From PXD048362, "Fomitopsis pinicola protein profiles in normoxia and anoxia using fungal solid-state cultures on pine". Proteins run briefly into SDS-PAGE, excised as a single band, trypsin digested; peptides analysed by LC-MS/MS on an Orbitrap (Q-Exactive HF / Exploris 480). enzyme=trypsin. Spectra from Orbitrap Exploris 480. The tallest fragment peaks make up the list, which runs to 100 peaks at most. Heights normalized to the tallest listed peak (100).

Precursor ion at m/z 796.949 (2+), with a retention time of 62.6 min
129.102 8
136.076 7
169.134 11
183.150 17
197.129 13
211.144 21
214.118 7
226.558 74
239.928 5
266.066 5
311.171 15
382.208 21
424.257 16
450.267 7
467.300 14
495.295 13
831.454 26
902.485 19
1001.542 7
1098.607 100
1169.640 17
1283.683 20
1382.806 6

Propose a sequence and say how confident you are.
LPVNAPVAPVANFQR
Reliability: 0.99

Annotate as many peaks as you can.
169.134 -> int(PV-28), 183.150 -> a(2), 197.129 -> int(PV), 211.144 -> b(2), 214.118 -> int(VN), 311.171 -> int(PVN), 382.208 -> int(PVNA), 424.257 -> b(4), 467.300 -> a(5), 495.295 -> b(5), 831.454 -> y(7), 902.485 -> y(8), 1001.542 -> y(9), 1098.607 -> y(10), 1169.640 -> y(11), 1283.683 -> y(12)

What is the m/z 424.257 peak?
The peak at m/z 424.257 is the ion b(4), which here means the first 4 residues (LPVN), charge 1+.